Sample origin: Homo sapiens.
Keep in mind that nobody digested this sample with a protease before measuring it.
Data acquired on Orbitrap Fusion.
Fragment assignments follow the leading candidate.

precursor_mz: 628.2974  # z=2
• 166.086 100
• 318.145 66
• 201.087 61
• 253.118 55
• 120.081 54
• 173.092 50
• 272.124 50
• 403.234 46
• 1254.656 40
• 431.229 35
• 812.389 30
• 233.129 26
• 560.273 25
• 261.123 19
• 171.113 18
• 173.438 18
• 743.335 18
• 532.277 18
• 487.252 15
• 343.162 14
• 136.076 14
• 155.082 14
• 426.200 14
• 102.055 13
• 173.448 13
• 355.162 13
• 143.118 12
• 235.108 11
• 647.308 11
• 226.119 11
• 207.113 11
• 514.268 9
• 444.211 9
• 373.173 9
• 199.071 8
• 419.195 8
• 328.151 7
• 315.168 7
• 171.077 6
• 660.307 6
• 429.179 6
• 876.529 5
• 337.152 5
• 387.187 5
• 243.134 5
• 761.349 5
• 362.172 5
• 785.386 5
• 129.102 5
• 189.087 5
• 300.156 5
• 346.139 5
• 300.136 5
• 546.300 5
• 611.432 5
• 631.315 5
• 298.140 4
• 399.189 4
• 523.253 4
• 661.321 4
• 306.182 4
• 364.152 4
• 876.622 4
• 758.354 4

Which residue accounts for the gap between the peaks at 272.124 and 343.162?
A residue mass of 71.037, that of alanine (A), matches the observed gap of 71.038.

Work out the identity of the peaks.
y1 +F (166.086), y2 +S (253.118), y7 (812.389), b2 +AE (201.087), b3 +A (272.124), b4 +A (343.162), b5 +T (444.211), b8 +PYG (761.349), y2-H2O (235.108), y3-H2O (364.152), b5-H2O (426.200), b6-H2O (523.253), b8-H2O (743.335), a2 (173.092), a4 (315.168), int(GI-CO) (143.118), int(GI) (171.113), int(PY-CO) (233.129), int(IE) (243.134), int(PY) (261.123), int(GIE) (300.156), int(PYG) (318.145), int(TPY) (362.172), int(EAAT) (373.173), int(GIES) (387.187), int(TPYG) (419.195), int(PYGI) (431.229), int(PYGIE) (560.273), int(PYGIES) (647.308), E immonium (102.055), F immonium (120.081), Y immonium (136.076)

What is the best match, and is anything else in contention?
AEAATPYGIESF
Confidence: 99%
Lower-ranked matches: none in contention

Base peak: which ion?
m/z 166.086 represents y1, namely the last residue (F), charge 1+.

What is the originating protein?
Splicing factor 3B subunit 1 (SF3B1, O75533), residues 713 to 724.